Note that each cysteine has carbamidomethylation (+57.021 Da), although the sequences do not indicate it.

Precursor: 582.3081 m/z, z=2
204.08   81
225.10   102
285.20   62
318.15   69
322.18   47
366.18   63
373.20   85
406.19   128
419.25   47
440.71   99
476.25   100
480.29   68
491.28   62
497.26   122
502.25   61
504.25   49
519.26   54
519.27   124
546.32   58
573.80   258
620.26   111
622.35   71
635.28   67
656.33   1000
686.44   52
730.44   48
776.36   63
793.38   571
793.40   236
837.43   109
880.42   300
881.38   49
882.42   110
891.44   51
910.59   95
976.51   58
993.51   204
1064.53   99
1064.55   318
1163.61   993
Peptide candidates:
- VALSHHLCAR (prob. 99%)
Molecular formula: C49H82N18O13S; Mass error: -1.1 ppm; Intensity explained: 67%; Backbone bonds with an ion: 7 of 9
Peak assignments: y3 406.19 | y7²⁺ 440.71 | y8²⁺ 497.26 | y4-NH3 502.25 | y4 519.27 | precursor-NH3²⁺ 573.80 | y5 656.33 | y6-NH3 776.36 | y6 793.38 | y7 880.42 | y8 993.51 | y9 1064.55 | precursor 1163.61

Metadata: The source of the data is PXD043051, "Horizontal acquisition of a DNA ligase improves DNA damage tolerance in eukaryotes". Origin (species): Adineta vaga. Sample details: material: whole animal soluble protein extract. Proteins were proteolysed with trypsin. Tandem mass spectra were obtained on timsTOF Pro.